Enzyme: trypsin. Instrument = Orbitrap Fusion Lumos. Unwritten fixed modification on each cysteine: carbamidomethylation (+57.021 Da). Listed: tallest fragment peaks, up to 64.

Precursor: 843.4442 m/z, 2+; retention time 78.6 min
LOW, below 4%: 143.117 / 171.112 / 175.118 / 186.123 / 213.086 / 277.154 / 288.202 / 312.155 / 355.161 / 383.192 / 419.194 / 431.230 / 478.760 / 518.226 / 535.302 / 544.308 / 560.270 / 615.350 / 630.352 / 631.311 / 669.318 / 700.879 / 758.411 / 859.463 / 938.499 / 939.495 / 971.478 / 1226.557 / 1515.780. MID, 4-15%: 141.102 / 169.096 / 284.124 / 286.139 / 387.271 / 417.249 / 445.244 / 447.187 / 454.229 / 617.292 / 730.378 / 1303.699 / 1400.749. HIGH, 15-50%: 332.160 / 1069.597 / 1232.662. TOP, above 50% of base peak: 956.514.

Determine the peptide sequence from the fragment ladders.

The precursor at m/z 843.4442, charge 2+, has a neutral mass of 1684.874 Da.

For the y series, read from the C-terminus and start from water plus a proton (19.018):
y1 175.118: +156.100 = R
y2 288.202: +113.084 = L/I
y3 387.271: +99.069 = V
y5 630.352: +243.081 = possibly D + Q, or E + N, or G + W (order not shown)
y6 758.411: +128.059 = Q
y7 859.463: +101.052 = T
y8 956.514: +97.051 = P
y9 1069.597: +113.083 = L/I
y10 1232.662: +163.065 = Y
y11 1303.699: +71.037 = A
y12 1400.749: +97.050 = P
y13 1515.780: +115.031 = D
MH+ minus the last y ion: 170.10 = possibly A + V, or G + L/I (order not shown)

b series, read from the N-terminus, beginning at a proton (1.007):
b2 171.112: +170.105 = possibly A + V, or G + L/I (order not shown)
b3 286.139: +115.027 = D
b4 383.192: +97.053 = P
b5 454.229: +71.037 = A
b6 617.292: +163.063 = Y
b7 730.378: +113.086 = L/I

From these steps alone: {170.105}DPAYLPTQ{243.081}VLR. Mass does not tell L from I, so L stands for either.

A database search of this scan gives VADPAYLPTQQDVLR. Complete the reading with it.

Gap 170.105 -> VA (170.106)
Gap 243.081 -> QD (243.086)
Peptide mass: 1684.878 Da (calculated).

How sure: 99%
Fragment ions: 141.10 = internal PA-CO, 143.12 = a2, 169.10 = internal PA, 171.11 = b2, 175.12 = y1, 213.09 = internal DP, 277.15 = internal YL, 284.12 = internal ADP, 286.14 = b3, 288.20 = y2, 332.16 = internal PAY, 355.16 = internal ADPA, 383.19 = b4, 387.27 = y3, 445.24 = internal PAYL, 447.19 = internal DPAY, 454.23 = b5, 478.76 = y8²⁺, 535.30 = y9²⁺, 617.29 = b6, 630.35 = y5, 669.32 = internal PTQQDV, 700.88 = y12²⁺, 730.38 = b7, 758.41 = y6, 859.46 = y7, 938.50 = y8-H2O, 939.50 = y8-NH3, 956.51 = y8, 1069.60 = y9, 1232.66 = y10, 1303.70 = y11, 1400.75 = y12, 1515.78 = y13